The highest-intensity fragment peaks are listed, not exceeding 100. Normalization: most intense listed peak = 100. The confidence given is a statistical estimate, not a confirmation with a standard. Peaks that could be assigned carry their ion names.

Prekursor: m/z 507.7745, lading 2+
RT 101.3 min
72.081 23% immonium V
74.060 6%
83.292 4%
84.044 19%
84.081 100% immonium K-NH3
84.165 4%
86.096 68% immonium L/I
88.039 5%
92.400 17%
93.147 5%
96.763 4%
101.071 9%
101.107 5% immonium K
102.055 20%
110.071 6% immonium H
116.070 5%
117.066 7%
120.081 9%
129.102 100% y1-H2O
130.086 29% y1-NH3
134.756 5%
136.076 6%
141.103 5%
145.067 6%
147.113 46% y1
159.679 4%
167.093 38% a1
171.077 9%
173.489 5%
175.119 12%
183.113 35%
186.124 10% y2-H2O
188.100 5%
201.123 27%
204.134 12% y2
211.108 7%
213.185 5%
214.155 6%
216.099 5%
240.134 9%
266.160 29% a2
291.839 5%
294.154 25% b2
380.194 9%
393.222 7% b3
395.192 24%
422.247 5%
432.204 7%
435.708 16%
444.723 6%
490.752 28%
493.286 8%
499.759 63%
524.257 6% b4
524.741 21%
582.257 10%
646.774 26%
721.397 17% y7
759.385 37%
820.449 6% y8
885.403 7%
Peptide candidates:
- H[+57.0215]VVMISSGK (50%)
- [+57.0215]-HVVMISSGK (40%)
The doubt is over which residue is modified.
Protein: Iron-sulfur cluster carrier protein (mrp, O24999); Protein's organism: Helicobacter pylori; Observed mass: 1013.534 Da

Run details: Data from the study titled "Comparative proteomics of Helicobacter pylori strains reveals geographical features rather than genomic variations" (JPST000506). Experimental condition: organism: Helicobacter pylori. The proteins had been digested by trypsin.